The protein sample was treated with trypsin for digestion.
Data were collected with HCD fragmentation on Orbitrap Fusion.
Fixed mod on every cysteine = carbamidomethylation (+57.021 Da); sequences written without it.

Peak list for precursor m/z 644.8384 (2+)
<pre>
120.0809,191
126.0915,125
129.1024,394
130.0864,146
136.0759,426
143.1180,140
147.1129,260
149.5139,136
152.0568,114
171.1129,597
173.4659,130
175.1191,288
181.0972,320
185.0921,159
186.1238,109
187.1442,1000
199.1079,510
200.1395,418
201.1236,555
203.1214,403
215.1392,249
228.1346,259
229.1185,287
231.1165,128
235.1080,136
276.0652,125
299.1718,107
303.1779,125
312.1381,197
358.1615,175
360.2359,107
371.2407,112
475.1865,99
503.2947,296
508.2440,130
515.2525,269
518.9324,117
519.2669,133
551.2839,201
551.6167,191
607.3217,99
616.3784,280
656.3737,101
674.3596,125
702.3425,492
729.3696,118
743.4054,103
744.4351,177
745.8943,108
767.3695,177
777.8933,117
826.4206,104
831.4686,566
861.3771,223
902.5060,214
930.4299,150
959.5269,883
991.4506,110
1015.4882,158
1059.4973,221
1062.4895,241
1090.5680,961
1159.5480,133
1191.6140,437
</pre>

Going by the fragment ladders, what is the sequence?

Precursor m/z 644.8384, charge 2+, neutral mass 1287.662 Da.

For the y series, read from the C-terminus and start from water plus a proton (19.018):
y1 175.1191: +156.1013 = R
y2 303.1779: +128.0588 = Q
y4 503.2947: +200.1168 = a gap that may be L/I + S, or T + V (this step gives no order)
y5 616.3784: +113.0837 = L/I
y6 744.4351: +128.0567 = Q
y7 831.4686: +87.0335 = S
y8 902.5060: +71.0374 = A
y9 959.5269: +57.0209 = G
y10 1090.5680: +131.0411 = M
y11 1191.6140: +101.0460 = T
What is left from the last y ion to MH+: 97.06 = P

These singly charged ions give only part of the sequence: PTMGASQL{200.1168}QR. I and L are not distinguished.

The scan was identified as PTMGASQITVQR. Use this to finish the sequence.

200.1168 = TV (calculated 200.116)
The whole peptide comes to 1287.661 Da, against 1287.662 measured.

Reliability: 0.99
Ion assignments:
171.1129 a(2)+
175.1191 y(1)+
181.0972 b(2)-H2O+
199.1079 b(2)+
303.1779 y(2)+
312.1381 b(3)-H2O+
503.2947 y(4)+
616.3784 y(5)+
744.4351 y(6)+
831.4686 y(7)+
902.5060 y(8)+
959.5269 y(9)+
1090.5680 y(10)+
1191.6140 y(11)+